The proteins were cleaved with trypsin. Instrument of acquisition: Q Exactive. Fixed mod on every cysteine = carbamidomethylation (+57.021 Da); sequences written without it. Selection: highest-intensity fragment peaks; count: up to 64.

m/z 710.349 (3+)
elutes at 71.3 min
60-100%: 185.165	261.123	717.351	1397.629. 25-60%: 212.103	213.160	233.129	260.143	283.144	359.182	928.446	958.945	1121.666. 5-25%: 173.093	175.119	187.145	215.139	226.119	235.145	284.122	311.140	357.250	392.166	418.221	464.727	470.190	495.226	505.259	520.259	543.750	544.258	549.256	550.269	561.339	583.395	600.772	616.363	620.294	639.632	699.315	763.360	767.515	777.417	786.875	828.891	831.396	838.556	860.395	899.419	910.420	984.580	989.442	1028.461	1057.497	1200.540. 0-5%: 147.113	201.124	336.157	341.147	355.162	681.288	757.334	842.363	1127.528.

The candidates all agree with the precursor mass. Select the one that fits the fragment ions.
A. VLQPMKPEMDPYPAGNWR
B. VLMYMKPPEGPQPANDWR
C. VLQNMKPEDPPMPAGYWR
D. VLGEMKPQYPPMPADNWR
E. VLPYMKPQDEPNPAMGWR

Which one? E, VLPYMKPQDEPNPAMGWR.

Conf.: firm
Peak labels:
ion	m/z
y(6)	717.35
a(2)	185.17
y(12)	1397.63
PY internal	261.12
PY-CO internal	233.13
y(8)	928.45
y(16)^2+	958.95
b(2)	213.16
MK internal	260.14
PN internal	212.10
y(6)^2+	359.18
y(4)	549.26
PYMK internal	520.26
y(5)	620.29
PYM internal	392.17
y(1)	175.12
y(12)^2+	699.32
y(7)	831.40
y(3)	418.22
y(15)^2+	910.42
PQDE internal	470.19
y(14)^2+	828.89
y(9)	1057.50
y(13)^2+	763.36
y(8)^2+	464.73
PQ internal	226.12
y(16)^3+	639.63
PQDEPN internal	681.29
PQD internal	341.15